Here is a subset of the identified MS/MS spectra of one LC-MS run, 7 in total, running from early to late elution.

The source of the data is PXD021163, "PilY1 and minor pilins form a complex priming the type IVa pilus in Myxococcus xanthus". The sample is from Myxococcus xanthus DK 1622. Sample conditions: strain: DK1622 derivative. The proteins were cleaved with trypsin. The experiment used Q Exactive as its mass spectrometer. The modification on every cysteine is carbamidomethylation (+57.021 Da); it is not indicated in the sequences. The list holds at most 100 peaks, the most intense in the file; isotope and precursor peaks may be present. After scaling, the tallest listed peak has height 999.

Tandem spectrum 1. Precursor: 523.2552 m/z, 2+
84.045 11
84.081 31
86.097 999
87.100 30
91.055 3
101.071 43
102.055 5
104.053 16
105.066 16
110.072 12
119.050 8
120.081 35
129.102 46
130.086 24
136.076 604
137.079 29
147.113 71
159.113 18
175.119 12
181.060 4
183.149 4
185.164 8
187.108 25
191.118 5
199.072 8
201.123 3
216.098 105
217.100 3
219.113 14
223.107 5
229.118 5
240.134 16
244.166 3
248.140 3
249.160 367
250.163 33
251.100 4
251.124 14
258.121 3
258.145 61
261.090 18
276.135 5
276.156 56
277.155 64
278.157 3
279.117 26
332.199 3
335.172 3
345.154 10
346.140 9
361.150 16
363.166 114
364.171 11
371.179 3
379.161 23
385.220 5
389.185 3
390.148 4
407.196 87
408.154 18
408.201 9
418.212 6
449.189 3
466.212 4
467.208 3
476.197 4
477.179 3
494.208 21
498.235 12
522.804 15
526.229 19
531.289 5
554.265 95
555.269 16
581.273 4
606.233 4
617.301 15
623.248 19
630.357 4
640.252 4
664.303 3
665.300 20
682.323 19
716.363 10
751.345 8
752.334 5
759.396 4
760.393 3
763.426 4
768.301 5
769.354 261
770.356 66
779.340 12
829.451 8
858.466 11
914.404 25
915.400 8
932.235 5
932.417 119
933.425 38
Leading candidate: IYSQFMEK - very strong
Molecular formula: C48H72N10O14S
Cleavages seen: 7 of 7
Stretches of unproven order: none
Assignments: 84.045: immonium E-H2O, 84.081: immonium K-NH3, 86.097: immonium L/I, 87.100: immonium L/I M+1, 101.071: immonium Q, 102.055: immonium E, 104.053: immonium M, 120.081: immonium F, 129.102: y1-H2O, 130.086: y1-NH3, 136.076: immonium Y, 137.079: immonium Y M+1, 147.113: y1, 216.098: int SQ, 217.100: int SQ M+1, 248.140: int QF-CO, 249.160: a2, 250.163: a2 M+1, 251.124: int FM-CO, 258.145: y2-H2O, 261.090: int ME, 276.135: int QF, 276.156: y2, 277.155: b2, 278.157: b2 M+1, 279.117: int FM, 345.154: int SQF-H2O, 361.150: int YSQ-H2O, 363.166: int SQF, 364.171: int SQF M+1, 379.161: int YSQ, 389.185: y3-H2O, 407.196: y3, 408.201: y3 M+1, 494.208: int SQFM, 526.229: int YSQF, 554.265: y4, 555.269: y4 M+1, 665.300: y5-NH3, 682.323: y5, 751.345: y6-H2O, 769.354: y6, 770.356: y6 M+1, 914.404: y7-H2O, 915.400: y7-H2O M+1, 932.417: y7, 933.425: y7 M+1

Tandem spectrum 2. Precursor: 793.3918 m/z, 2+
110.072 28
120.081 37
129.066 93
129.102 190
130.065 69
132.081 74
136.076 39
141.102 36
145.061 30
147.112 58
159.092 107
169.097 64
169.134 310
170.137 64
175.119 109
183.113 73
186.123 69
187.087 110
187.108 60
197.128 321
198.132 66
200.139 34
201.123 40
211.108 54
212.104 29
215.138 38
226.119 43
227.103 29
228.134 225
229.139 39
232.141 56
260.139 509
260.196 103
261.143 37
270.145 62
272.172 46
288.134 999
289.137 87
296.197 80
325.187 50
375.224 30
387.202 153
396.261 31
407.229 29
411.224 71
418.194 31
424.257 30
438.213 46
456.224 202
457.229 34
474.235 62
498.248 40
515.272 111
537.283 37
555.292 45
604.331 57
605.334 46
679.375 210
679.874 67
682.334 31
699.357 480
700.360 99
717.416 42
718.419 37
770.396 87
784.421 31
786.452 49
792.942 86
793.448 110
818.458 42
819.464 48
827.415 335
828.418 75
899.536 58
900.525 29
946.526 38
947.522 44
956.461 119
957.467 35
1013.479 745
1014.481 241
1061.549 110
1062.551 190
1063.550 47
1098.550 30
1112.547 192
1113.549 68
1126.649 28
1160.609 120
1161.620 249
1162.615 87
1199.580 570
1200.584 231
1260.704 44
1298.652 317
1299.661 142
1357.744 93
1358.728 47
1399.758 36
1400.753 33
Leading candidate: TWVSVGEGAPSPWGR - very strong
Molecular formula: C72H104N20O21
Cleavages seen: 11 of 14
Stretches of unproven order: T1-W2, P10-S11, P12-W13
Assignments: 129.066: int GA, 141.102: int AP-CO, 159.092: immonium W, 169.097: int AP, 175.119: y1, 187.108: int VS, 226.119: int GAP, 232.141: y2, 260.139: a2, 261.143: a2 M+1, 288.134: b2, 289.137: b2 M+1, 387.202: b3, 456.224: b4-H2O, 457.229: b4-H2O M+1, 474.235: b4, 498.248: y4-NH3, 515.272: y4, 555.292: b5-H2O, 682.334: y6-NH3, 699.357: y6, 700.360: y6 M+1, 770.396: y7, 827.415: y8, 828.418: y8 M+1, 956.461: y9, 957.467: y9 M+1, 1013.479: y10, 1014.481: y10 M+1, 1112.547: y11, 1113.549: y11 M+1, 1199.580: y12, 1200.584: y12 M+1, 1298.652: y13, 1299.661: y13 M+1

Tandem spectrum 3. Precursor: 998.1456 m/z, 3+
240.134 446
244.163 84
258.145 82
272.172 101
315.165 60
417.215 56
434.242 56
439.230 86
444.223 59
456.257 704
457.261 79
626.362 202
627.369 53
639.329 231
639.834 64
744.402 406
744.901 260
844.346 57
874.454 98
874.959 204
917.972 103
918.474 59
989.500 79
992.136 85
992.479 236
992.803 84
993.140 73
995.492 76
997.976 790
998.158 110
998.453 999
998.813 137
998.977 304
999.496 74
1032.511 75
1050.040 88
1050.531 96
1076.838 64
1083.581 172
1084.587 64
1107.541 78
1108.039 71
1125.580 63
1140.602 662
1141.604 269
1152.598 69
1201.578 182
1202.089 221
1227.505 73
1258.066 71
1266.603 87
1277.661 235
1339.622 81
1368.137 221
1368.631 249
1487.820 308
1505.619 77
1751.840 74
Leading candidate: EKGFEGMDTYSPYPLHGGSEALGLPPSR - strong
Molecular formula: C133H198N34O43S
Cleavages seen: 13 of 27
Stretches of unproven order: E1-K2, F4-E5, G6-M7, T9-Y10, P12-Y13, P14-L15, G18-L22, G23-L24, P25-R28
Assignments: 240.134: b2-H2O, 258.145: b2, 315.165: b3, 439.230: y4-NH3, 444.223: b4-H2O, 456.257: y4, 457.261: y4 M+1, 626.362: y6, 627.369: y6 M+1, 639.329: y13++, 639.834: y13++ M+1, 744.402: y15++, 744.901: y15++ M+1, 874.454: y17++, 874.959: y17++ M+1, 917.972: y18++, 918.474: y18++ M+1, 992.136: precursor-H2O+++, 992.479: precursor-NH3+++, 1050.040: y20++, 1083.581: y11, 1084.587: y11 M+1, 1107.541: y21++, 1108.039: y21++ M+1, 1140.602: y12, 1141.604: y12 M+1, 1201.578: y23++, 1202.089: y23++ M+1, 1227.505: b11-H2O, 1277.661: y13, 1339.622: y25++, 1368.137: y26++, 1368.631: y26++ M+1, 1487.820: y15, 1505.619: b13

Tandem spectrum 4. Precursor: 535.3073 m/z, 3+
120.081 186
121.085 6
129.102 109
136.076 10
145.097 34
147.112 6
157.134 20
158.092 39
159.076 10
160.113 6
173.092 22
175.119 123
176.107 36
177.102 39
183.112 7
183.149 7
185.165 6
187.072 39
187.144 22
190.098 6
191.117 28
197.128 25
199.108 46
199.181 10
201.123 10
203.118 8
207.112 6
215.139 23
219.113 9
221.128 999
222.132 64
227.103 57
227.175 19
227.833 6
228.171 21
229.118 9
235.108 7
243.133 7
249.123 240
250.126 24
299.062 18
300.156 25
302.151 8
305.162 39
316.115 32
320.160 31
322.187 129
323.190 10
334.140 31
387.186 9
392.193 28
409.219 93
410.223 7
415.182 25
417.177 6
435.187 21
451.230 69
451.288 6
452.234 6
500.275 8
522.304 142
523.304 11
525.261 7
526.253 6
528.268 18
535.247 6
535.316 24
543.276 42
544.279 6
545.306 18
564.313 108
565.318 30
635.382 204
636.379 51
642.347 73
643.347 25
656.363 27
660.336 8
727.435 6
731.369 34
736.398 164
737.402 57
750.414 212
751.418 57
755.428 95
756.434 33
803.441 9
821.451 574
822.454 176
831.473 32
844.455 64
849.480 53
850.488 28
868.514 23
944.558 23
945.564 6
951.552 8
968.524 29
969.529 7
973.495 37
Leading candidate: VKGEEVLLTALEFR - very strong
Molecular formula: C73H122N18O22
Cleavages seen: 9 of 13
Stretches of unproven order: V1-K2, G3-E5, T9-A10
Assignments: 120.081: immonium F, 121.085: immonium F M+1, 158.092: y1-NH3, 175.119: y1, 199.108: b4-NH3++, 228.171: b2, 305.162: y2-NH3, 316.115: int GEE, 322.187: y2, 323.190: y2 M+1, 415.182: int GEEV, 451.230: y3, 452.234: y3 M+1, 525.261: b5-H2O, 526.253: b5-NH3, 543.276: b5, 544.279: b5 M+1, 564.313: y4, 565.318: y4 M+1, 642.347: b6, 643.347: b6 M+1, 727.435: a7, 736.398: y6, 737.402: y6 M+1, 755.428: b7, 756.434: b7 M+1, 831.473: y7-H2O, 849.480: y7, 850.488: y7 M+1, 868.514: b8, 944.558: y8-H2O, 945.564: y8-H2O M+1, 951.552: b9-H2O
Further peaks fit a co-eluting peptide: TFADLLSFR, 2+, precursor 535.29. Ions: 249.123: b2, 320.160: b3, 409.219: y3, 435.187: b4, 522.304: y4, 635.382: y5, 750.414: y6, 821.451: y7, 968.524: y8

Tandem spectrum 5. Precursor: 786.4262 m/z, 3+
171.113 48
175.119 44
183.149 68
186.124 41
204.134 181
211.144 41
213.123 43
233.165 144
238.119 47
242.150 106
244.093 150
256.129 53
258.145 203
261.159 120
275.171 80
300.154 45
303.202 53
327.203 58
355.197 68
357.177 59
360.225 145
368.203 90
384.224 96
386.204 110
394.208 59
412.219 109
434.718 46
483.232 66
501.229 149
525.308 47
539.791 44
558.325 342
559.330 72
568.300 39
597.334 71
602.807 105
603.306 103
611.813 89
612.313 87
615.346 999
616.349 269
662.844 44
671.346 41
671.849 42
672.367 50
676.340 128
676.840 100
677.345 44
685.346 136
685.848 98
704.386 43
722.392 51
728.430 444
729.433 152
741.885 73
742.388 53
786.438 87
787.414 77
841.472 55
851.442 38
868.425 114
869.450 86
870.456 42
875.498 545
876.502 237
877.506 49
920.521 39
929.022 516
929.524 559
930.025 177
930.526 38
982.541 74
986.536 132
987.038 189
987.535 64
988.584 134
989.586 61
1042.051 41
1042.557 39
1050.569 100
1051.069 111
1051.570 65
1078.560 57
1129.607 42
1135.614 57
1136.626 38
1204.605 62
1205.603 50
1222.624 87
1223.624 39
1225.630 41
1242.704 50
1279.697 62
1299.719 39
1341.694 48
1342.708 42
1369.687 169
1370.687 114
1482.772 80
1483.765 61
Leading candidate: SGLQDPNRPIGSFIFLGPTGVGK - very strong
Molecular formula: C107H169N29O31
Cleavages seen: 16 of 22
Stretches of unproven order: G2-L3, P6-R8, P9-I10, P18-T19, G22-K23
Assignments: 171.113: int GL, 183.149: int PI-CO, 186.124: y2-H2O, 204.134: y2, 211.144: int PI, 233.165: int FI-CO, 238.119: int GPT-H2O, 242.150: int LQ, 244.093: int QD, 256.129: int GPT, 258.145: b3, 261.159: int FI, 303.202: y3, 355.197: int PIGS, 357.177: int LQD, 360.225: y4, 368.203: int PNR, 386.204: b4, 412.219: int PTGVG, 434.718: b8++, 483.232: int DPNR, 501.229: b5, 539.791: b10++, 558.325: y6, 559.330: y6 M+1, 568.300: b11++, 597.334: y7-H2O, 602.807: b12-H2O++, 603.306: b12-H2O++ M+1, 611.813: b12++, 612.313: b12++ M+1, 615.346: y7, 616.349: y7 M+1, 676.340: b13-H2O++, 676.840: b13-H2O++ M+1, 677.345: b13-H2O++ M+2, 685.346: b13++, 685.848: b13++ M+1, 728.430: y8, 729.433: y8 M+1, 741.885: b14++, 742.388: b14++ M+1, 868.425: b8, 875.498: y9, 876.502: y9 M+1, 877.506: y9 M+2, 929.022: y18++, 929.524: y18++ M+1, 930.025: y18++ M+2, 930.526: y18++ M+3, 986.536: y19++, 987.038: y19++ M+1, 987.535: y19++ M+2, 988.584: y10, 989.586: y10 M+1, 1042.051: y20-NH3++, 1042.557: y20-NH3++ M+1, 1050.569: y20++, 1051.069: y20++ M+1, 1051.570: y20++ M+2, 1078.560: b10, 1135.614: y22++, 1204.605: b12-H2O, 1205.603: b12-H2O M+1, 1222.624: b12, 1223.624: b12 M+1, 1279.697: y13, 1341.694: a13, 1342.708: a13 M+1, 1369.687: b13, 1370.687: b13 M+1, 1482.772: b14, 1483.765: b14 M+1

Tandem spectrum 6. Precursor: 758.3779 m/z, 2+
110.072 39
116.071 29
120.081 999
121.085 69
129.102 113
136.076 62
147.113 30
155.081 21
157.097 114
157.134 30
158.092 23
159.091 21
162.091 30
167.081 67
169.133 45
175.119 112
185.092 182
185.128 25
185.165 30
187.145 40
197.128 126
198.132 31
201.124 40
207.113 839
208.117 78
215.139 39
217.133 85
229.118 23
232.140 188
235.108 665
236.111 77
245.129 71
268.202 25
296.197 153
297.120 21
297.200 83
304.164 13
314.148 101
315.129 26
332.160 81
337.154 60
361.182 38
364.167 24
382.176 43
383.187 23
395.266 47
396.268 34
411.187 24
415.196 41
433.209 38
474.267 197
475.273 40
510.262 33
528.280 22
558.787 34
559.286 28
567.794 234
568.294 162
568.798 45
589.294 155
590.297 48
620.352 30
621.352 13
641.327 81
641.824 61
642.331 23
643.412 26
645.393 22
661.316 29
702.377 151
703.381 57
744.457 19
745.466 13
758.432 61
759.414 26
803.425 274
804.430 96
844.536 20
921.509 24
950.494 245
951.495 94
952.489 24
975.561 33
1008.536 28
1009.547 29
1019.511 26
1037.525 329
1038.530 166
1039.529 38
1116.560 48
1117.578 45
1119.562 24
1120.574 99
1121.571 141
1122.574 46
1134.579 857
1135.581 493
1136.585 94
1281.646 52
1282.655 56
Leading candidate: SFFPSFTLDLEGR - very strong
Molecular formula: C71H102N16O21
Cleavages seen: 11 of 12
Stretches of unproven order: S1-F2
Assignments: 120.081: immonium F, 121.085: immonium F M+1, 157.097: int PS-CO, 158.092: y1-NH3, 167.081: int PS-H2O, 175.119: y1, 185.092: int PS, 187.145: int TL-CO, 197.128: int TL-H2O, 198.132: int TL-H2O M+1, 201.124: int LD-CO, 207.113: a2, 208.117: a2 M+1, 215.139: int TL, 217.133: int FP-CO, 229.118: int LD, 232.140: y2, 235.108: b2, 236.111: b2 M+1, 245.129: int FP, 314.148: int FPS-H2O, 332.160: int FPS, 361.182: y3, 364.167: b3-H2O, 382.176: b3, 433.209: int PSFT, 474.267: y4, 475.273: y4 M+1, 510.262: y9-H2O++, 558.787: y10-H2O++, 559.286: y10-H2O++ M+1, 567.794: y10++, 568.294: y10++ M+1, 568.798: y10++ M+2, 589.294: y5, 590.297: y5 M+1, 641.327: y11++, 641.824: y11++ M+1, 642.331: y11++ M+2, 661.316: int PSFTLD, 702.377: y6, 703.381: y6 M+1, 803.425: y7, 804.430: y7 M+1, 950.494: y8, 951.495: y8 M+1, 1019.511: y9-H2O, 1037.525: y9, 1038.530: y9 M+1, 1039.529: y9 M+2, 1116.560: y10-H2O, 1134.579: y10, 1135.581: y10 M+1, 1136.585: y10 M+2, 1281.646: y11, 1282.655: y11 M+1

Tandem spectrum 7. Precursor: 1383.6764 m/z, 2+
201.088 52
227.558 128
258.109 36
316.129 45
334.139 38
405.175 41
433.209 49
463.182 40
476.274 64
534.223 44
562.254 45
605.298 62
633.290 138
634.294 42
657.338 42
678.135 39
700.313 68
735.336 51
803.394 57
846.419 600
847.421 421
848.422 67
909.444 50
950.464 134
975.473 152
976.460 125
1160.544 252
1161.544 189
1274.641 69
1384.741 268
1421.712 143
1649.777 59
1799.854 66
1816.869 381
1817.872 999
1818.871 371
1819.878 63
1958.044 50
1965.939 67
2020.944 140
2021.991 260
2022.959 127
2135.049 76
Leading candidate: AEGFEVLGFPANNFLGQEPGSESEIK - strong
Molecular formula: C124H184N30O42
Cleavages seen: 12 of 25
Stretches of unproven order: A1-E2, P10-L15, G16-Q17, P19-E22, S23-K26
Assignments: 201.088: b2, 258.109: b3, 316.129: int EGF-H2O, 334.139: int EGF, 405.175: b4, 433.209: int GFEV, 463.182: int EGFE, 476.274: y4, 534.223: b5, 605.298: a6, 633.290: b6, 634.294: b6 M+1, 657.338: int PANNFL, 803.394: b8, 846.419: y8, 847.421: y8 M+1, 848.422: y8 M+2, 950.464: b9, 975.473: y9, 1160.544: y11, 1161.544: y11 M+1, 1274.641: y24-H2O++, 1799.854: y17-NH3, 1816.869: y17, 2020.944: y19